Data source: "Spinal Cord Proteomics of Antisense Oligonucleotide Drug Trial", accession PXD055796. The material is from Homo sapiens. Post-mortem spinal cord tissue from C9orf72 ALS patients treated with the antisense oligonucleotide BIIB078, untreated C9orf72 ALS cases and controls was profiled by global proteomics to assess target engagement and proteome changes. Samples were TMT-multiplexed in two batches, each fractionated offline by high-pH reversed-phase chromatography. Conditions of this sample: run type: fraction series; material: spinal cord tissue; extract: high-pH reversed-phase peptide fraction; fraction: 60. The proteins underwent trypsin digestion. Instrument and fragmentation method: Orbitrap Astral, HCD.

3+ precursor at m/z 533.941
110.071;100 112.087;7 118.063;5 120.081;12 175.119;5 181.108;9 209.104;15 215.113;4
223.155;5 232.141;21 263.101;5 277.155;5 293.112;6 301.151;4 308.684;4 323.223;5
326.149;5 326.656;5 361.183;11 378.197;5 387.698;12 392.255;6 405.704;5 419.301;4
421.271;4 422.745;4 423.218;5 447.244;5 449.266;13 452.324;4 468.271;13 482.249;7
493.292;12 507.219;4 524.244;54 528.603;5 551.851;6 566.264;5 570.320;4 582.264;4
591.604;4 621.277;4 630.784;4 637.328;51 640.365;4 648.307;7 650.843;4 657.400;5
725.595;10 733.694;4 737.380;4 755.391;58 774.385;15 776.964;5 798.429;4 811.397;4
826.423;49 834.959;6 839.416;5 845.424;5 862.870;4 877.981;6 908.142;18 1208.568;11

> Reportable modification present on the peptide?
Yes, the peptide has a TMTpro tag on the N-terminus.

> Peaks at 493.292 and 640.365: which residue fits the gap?
The interval measures 147.073 and matches phenylalanine (F), residue mass 147.068.

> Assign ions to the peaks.
y1+ 175.12 | y2+ 232.14 | y3+ 361.18 | y4+ 524.24 | y5+ 637.33 | y6+ 774.39 | y6++ 387.70 | y7+ 845.42 | y7++ 423.22 | y10+ 1208.57 | b2+ 493.29 | b3+ 640.37 | b4+ 755.39 | b5+ 826.42 | b6++ 482.25 | y2-NH3+ 215.11 | y4-NH3+ 507.22 | b4-H2O+ 737.38 | a5+ 798.43 | internal-AH-CO 181.11 | internal-AH 209.10 | internal-FD 263.10 | internal-IY 277.16 | internal-YE 293.11 | imm H 110.07 | imm R-NH3 112.09 | imm F 120.08

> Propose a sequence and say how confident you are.
[+304.2071]-STFDAHIYEGR
P(correct): 0.99